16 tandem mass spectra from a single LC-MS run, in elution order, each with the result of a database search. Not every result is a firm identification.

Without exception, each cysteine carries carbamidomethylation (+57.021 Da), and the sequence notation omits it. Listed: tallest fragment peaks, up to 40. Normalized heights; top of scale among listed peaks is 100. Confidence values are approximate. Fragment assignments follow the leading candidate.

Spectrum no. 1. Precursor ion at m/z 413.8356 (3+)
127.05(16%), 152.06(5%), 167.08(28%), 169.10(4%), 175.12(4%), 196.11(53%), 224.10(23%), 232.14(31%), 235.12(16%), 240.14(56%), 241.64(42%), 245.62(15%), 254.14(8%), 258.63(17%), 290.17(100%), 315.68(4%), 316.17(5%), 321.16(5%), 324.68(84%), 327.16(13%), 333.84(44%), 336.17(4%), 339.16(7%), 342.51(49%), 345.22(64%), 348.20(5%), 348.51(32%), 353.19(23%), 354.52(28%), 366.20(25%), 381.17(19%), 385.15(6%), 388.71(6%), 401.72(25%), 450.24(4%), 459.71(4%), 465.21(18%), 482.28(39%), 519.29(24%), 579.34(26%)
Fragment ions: y5^2+ at 290.17; y6-H3PO4^2+ at 324.68; y3 at 345.22; y4^2+ at 241.64; y4 at 482.28; y2 at 232.14; y5 at 579.34; b3-H3PO4 at 224.10; parent-H3PO4^3+ at 381.17; b2-H3PO4 at 127.05; int(PH) at 235.12; y9^3+ at 339.16; int(PA) at 169.10; y8^2+ at 459.71; y1 at 175.12
Sequence: GS(+79.97)PATS(+79.97)PHLGR - 90%; alternatively GS(+79.97)PAT(+79.97)SPHLGR - 10%
Same sequence; the site is what is uncertain.
Calculated mass: 1238.4846 Da
Matched intensity: 49%

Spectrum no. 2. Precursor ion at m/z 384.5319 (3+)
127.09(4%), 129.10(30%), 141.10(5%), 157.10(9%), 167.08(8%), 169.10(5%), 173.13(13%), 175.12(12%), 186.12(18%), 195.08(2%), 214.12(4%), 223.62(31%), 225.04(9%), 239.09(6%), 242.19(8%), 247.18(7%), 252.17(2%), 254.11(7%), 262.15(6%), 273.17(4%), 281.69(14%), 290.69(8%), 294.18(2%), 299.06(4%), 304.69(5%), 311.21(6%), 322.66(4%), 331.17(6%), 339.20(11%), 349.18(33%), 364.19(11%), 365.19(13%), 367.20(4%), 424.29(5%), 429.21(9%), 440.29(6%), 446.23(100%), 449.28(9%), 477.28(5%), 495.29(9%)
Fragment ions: y4 at 446.23; y3 at 349.18; y4^2+ at 223.62; y1 at 175.12; y4-NH3 at 429.21; b2 at 242.19; y2 at 262.15; y3-H2O at 331.17; b6-H3PO4^2+ at 304.69; b4-H3PO4 at 424.29
Sequence: LKLS(+79.97)PSPSSR - 85%; alternatively LKLSPS(+79.97)PSSR - 10%
Same sequence; the site is what is uncertain.
Calculated mass: 1150.5747 Da
Matched intensity: 47%

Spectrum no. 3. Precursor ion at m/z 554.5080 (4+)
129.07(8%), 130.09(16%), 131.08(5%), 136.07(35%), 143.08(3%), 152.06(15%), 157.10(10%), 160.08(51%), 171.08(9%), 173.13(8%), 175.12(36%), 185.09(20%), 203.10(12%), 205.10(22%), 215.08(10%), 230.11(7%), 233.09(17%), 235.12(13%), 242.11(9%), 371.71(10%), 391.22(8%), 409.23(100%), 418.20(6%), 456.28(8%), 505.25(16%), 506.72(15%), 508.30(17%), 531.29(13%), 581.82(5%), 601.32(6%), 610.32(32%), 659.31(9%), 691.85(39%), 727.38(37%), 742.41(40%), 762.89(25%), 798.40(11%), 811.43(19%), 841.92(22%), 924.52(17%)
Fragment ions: y3 at 409.23; y6 at 742.41; y12-H3PO4^2+ at 691.85; y13-H3PO4^2+ at 727.38; y1 at 175.12; y11-H3PO4^2+ at 610.32; y14-H3PO4^2+ at 762.89; a2 at 205.10; y16-H3PO4^2+ at 841.92; int(TT-H2O) at 185.09; y7-H3PO4 at 811.43; b2 at 233.09; y8-H3PO4 at 924.52; y4 at 508.30; y9-H3PO4^2+ at 531.29; int(PH) at 235.12; int(TT) at 203.10; y15-H3PO4^2+ at 798.40; y6^2+ at 371.71; b2-H2O at 215.08; y11^2+ at 659.31; y3-H2O at 391.22; int(SAA) at 230.11; y10-H3PO4^2+ at 581.82; int(AA) at 143.08
Sequence: MTTTSAAAYGTHLS(+79.97)PHVPHR - 99%
Calculated mass: 2214.0041 Da
Matched intensity: 71%

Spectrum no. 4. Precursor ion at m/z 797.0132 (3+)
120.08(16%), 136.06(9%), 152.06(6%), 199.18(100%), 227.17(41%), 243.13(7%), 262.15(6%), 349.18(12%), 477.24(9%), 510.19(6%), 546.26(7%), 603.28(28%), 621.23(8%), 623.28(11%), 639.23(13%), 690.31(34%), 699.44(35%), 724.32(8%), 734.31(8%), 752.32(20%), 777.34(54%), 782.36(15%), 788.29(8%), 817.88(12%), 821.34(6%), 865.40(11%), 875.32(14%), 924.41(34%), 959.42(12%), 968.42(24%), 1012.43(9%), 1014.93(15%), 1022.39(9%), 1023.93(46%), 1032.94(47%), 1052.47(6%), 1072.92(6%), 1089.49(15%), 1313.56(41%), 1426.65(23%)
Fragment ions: a2 at 199.18; y8-H3PO4 at 777.34; y20-H3PO4^2+ at 1032.94; b2 at 227.17; y13-H3PO4 at 1313.56; y9-H3PO4 at 924.41; y7-H3PO4 at 690.31; y6-H3PO4 at 603.28; y19-H3PO4^2+ at 968.42; y14-H3PO4 at 1426.65; imm(F) at 120.08; y21-H3PO4^2+ at 1089.49; y15-H3PO4^2+ at 782.36; y8 at 875.32; y3 at 349.18; y16-H3PO4^2+ at 817.88; b8 at 865.40; y4 at 477.24; y9 at 1022.39; y7 at 788.29; y5-H3PO4 at 546.26; int(LE) at 243.13; y20-H2O^2+ at 1072.92; y10-H3PO4 at 1052.47; y2 at 262.15
Sequence: LLEGEDAHLSSSQFSSGS(+79.97)QSSR - 95%
Calculated mass: 2388.0231 Da
Matched intensity: 73%

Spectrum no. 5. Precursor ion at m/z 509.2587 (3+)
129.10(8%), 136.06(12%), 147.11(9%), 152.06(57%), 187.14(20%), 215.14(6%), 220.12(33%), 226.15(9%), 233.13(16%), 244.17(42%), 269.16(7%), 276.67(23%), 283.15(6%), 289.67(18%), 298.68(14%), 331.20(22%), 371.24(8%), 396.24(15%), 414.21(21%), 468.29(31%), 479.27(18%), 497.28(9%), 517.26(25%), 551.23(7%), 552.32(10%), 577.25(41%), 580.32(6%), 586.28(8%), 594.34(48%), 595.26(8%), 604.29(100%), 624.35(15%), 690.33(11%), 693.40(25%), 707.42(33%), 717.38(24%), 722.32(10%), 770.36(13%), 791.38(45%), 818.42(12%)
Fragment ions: y6 at 604.29; b7-H2O at 791.38; y2 at 244.17; b5-H2O at 577.25; y5 at 517.26; y7 at 717.38; y3 at 331.20; int(LT-CO) at 187.14; b4-H3PO4 at 396.24; y8 at 818.42; b13^2+ at 690.33; b5-H3PO4 at 497.28; y2-H2O at 226.15; y1 at 147.11; y1-H2O at 129.10; b5 at 595.26; y6-H2O at 586.28; int(LT) at 215.14; b3-H3PO4 at 283.15
Sequence: RGS(+79.97)LTLTISGESPK - 98%
Calculated mass: 1524.7549 Da
Matched intensity: 50%

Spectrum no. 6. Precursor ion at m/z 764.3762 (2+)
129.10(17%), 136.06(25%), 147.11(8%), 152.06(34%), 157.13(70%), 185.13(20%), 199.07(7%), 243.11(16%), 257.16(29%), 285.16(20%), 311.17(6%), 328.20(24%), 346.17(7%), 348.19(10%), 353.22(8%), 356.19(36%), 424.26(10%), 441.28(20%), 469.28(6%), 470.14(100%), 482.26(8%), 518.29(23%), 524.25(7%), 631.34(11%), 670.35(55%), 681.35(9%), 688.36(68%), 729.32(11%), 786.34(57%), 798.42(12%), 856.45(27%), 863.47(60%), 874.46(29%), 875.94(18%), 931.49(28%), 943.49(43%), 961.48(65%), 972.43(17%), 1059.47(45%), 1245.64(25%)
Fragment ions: a2 at 157.13; y8-H3PO4 at 688.36; y11-H3PO4 at 961.48; y8 at 786.34; y11 at 1059.47; b5 at 356.19; y10-H3PO4 at 874.46; b11 at 856.45; y15-H3PO4 at 1245.64; a5 at 328.20; a6 at 441.28; b2 at 185.13; int(IGGG) at 285.16; y1-H2O at 129.10; y10 at 972.43; y7-H3PO4 at 631.34; y7 at 729.32; y1 at 147.11; b6 at 469.28
Sequence: AIGGGLSSVGGGSS(+79.97)TIK - 40%; alternatively AIGGGLSSVGGGS(+79.97)STIK - 30%; alternatively AIGGGLSSVGGGSST(+79.97)IK - 25%
Same sequence; the site is what is uncertain.

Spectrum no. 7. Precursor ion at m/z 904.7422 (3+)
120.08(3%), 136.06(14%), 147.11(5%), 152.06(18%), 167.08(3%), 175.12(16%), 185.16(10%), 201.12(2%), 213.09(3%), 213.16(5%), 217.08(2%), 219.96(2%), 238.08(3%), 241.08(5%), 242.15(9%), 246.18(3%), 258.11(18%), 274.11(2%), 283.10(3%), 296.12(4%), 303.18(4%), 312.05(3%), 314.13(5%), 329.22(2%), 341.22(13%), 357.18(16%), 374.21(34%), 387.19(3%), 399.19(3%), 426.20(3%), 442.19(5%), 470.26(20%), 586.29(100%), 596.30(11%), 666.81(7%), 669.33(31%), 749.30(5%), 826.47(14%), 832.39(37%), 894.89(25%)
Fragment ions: y5 at 586.29; y7-H3PO4 at 832.39; y3 at 374.21; y6-H3PO4 at 669.33; y17-H3PO4^2+ at 894.89; b4 at 470.26; int(QE) at 258.11; y1 at 175.12; int(QEV) at 357.18; b8 at 826.47; b3 at 341.22; a2 at 185.16; int(IQ) at 242.15; int(PSE) at 314.13; y6-H2O at 749.30; b2 at 213.16; int(PSEGA) at 442.19; int(PSE-H2O) at 296.12; y2 at 303.18; int(PD) at 213.09; int(SEG) at 274.11; int(SE) at 217.08
Sequence: VIQEVSGLPSEGASEGNQYT(+79.97)PDAQR - 90%
Calculated mass: 2711.2076 Da
Matched intensity: 80%

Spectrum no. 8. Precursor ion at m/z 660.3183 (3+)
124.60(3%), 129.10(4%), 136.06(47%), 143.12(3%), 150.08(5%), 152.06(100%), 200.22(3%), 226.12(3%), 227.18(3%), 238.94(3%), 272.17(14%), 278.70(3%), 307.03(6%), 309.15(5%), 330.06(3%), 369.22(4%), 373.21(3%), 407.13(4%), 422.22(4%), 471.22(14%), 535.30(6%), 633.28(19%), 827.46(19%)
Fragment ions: b9 at 827.46; y5 at 633.28; y8-H3PO4^2+ at 471.22; y2 at 272.17; y5-H3PO4 at 535.30; int(PQT(+79.97)) at 407.13
Sequence: KSVAAEGALLPQT(+79.97)PPS(+79.97)PR - 60%

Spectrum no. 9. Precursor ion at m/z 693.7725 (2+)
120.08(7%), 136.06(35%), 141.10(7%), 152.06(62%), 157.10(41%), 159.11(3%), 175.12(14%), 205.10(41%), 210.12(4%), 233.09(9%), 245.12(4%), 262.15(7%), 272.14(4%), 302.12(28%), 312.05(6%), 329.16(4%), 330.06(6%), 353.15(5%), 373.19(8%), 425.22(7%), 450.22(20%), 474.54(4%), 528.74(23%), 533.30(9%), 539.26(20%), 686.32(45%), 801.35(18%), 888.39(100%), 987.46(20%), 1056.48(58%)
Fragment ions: y7 at 888.39; y9-H3PO4 at 1056.48; y5 at 686.32; a2 at 205.10; b3-H3PO4 at 302.12; y9-H3PO4^2+ at 528.74; y4 at 539.26; y6 at 801.35; y1 at 175.12; b2 at 233.09; y2 at 262.15; y3 at 425.22; imm(F) at 120.08; y2-NH3 at 245.12
Sequence: TMS(+79.97)VSDFNYSR - 99%
Calculated mass: 1385.5323 Da
Matched intensity: 62%

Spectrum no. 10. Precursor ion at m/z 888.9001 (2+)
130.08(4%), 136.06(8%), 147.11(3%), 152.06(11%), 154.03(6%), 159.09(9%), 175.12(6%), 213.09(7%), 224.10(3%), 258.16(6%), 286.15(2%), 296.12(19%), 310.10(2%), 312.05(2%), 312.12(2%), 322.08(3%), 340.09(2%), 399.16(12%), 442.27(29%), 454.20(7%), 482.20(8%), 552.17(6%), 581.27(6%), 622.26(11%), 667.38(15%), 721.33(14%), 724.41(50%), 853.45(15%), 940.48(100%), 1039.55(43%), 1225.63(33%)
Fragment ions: y9 at 940.48; y7 at 724.41; y10 at 1039.55; y11 at 1225.63; y4 at 442.27; y8 at 853.45; y6 at 667.38; int(PDW) at 399.16; imm(W) at 159.09; int(PD) at 213.09; b5 at 552.17; y1 at 175.12; int(WV-CO) at 258.16; b3-H2O at 322.08; b3 at 340.09; int(WV) at 286.15
Sequence: AST(+79.97)PDWVSEGPQPGLR - 75%; alternatively AS(+79.97)TPDWVSEGPQPGLR - 25%
Same sequence; the site is what is uncertain.

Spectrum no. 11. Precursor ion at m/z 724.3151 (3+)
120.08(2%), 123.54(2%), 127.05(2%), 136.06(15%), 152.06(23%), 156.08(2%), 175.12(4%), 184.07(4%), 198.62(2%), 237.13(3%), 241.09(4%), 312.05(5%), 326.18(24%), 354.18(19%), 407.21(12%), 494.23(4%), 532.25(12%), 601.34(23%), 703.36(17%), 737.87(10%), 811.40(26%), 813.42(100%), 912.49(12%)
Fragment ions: y8 at 813.42; y16-H3PO4^2+ at 811.40; y6 at 601.34; b5-H3PO4 at 354.18; y14^2+ at 703.36; y8^2+ at 407.21; y9 at 912.49; y15-H3PO4^2+ at 737.87; y1 at 175.12; b3-H3PO4 at 184.07; int(PSTAH) at 494.23; b4-H3PO4 at 241.09; int(HV) at 237.13; imm(F) at 120.08; b2-H3PO4 at 127.05
Sequence: GS(+79.97)GGLFS(+79.97)PSTAHVPDGALGQR - 98%
Calculated mass: 2169.9246 Da
Matched intensity: 74%

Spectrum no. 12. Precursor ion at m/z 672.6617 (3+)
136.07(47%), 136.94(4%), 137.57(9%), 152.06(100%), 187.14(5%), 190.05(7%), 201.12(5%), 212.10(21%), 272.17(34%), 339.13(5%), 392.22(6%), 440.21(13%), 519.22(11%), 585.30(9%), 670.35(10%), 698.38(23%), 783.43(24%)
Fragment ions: y2 at 272.17; y7 at 698.38; y6 at 585.30; b2 at 201.12
Sequence: ISVFREGNAY(+79.97)TLAGGQPR - 30%; alternatively ISVFREGNAYT(+79.97)LAGGQPR - 20%; alternatively IS(+79.97)VFREGNAYTLAGGQPR - 5%
Same sequence; the site is what is uncertain.

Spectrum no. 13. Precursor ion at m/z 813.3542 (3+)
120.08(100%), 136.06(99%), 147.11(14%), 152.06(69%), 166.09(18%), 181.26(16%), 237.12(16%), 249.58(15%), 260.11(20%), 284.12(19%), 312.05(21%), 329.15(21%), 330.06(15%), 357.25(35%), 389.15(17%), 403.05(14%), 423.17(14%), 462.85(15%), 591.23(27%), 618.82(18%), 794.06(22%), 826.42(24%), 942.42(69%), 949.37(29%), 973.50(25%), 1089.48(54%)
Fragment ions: imm(F) at 120.08; y8 at 942.42; y9 at 1089.48; y3 at 357.25; b8 at 949.37; b5 at 591.23; b2 at 260.11; b3 at 389.15; y1 at 147.11
Sequence: MQEAMTQEVSDVFSDTTT(+79.97)PIK - 55%; alternatively MQEAMTQEVSDVFSDTT(+79.97)TPIK - 15%; alternatively MQEAMTQEVSDVFSDT(+79.97)TTPIK - 15%
Same sequence; the site is what is uncertain.

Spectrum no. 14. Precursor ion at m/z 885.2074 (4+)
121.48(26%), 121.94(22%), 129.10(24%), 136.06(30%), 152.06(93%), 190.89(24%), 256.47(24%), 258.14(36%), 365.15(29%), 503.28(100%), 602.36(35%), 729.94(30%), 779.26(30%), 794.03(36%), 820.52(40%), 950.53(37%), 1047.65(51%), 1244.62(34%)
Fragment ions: y4 at 503.28; b10 at 1047.65; b8 at 820.52; y2-NH3 at 258.14; y5 at 602.36; y1-H2O at 129.10
Sequence: KPVLPALTINPTIAEGPS(+79.97)PTSEGASEANLVDLQK - 30%; alternatively KPVLPALTINPTIAEGPSPTSEGAS(+79.97)EANLVDLQK - 15%; alternatively KPVLPALTINPTIAEGPSPTS(+79.97)EGASEANLVDLQK - 5%; alternatively KPVLPALTINPT(+79.97)IAEGPSPTSEGASEANLVDLQK - 5%
Same sequence; the site is what is uncertain.

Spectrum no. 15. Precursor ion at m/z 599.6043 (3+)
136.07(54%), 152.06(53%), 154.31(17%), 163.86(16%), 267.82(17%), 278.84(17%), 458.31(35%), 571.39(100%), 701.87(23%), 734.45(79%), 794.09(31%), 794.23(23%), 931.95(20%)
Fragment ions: y5 at 571.39; y6 at 734.45; y4 at 458.31
Sequence: RTS(+79.97)S(+79.97)EDNLYLAVLR - 30%; alternatively RT(+79.97)S(+79.97)SEDNLYLAVLR - 15%; alternatively RT(+79.97)SS(+79.97)EDNLYLAVLR - 15%
Same sequence; the site is what is uncertain.

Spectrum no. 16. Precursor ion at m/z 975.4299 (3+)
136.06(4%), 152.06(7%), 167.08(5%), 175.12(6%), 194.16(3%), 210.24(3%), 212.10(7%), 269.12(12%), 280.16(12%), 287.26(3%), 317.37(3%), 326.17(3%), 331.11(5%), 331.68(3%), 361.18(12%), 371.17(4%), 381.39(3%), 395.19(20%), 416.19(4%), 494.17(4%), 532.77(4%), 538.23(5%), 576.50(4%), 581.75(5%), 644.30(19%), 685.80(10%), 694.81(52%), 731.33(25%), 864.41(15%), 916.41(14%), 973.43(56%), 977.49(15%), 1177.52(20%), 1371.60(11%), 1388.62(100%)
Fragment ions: y14 at 1388.62; y10 at 973.43; y14^2+ at 694.81; y7 at 731.33; b4-H3PO4 at 395.19; y12 at 1177.52; y6 at 644.30; b9-H3PO4 at 864.41; b10-H3PO4 at 977.49; y9 at 916.41; y3 at 361.18; int(PNG) at 269.12; b3-H3PO4 at 280.16; y14-NH3 at 1371.60; y14-H2O^2+ at 685.80; int(PN) at 212.10; y1 at 175.12; b2-H3PO4 at 167.08; int(PNGF) at 416.19; int(PLD) at 326.17
Sequence: S(+79.97)PLDPDSGLLSCTLPNGFGGQSGPEGER - 90%
Calculated mass: 2923.2695 Da
Matched intensity: 88%

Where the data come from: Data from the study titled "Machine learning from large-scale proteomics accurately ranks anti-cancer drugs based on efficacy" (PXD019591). The sample under study is from Homo sapiens. Experimental condition: material: cancer cell line. Protease used: trypsin. Note that the instrument was Q Exactive Plus.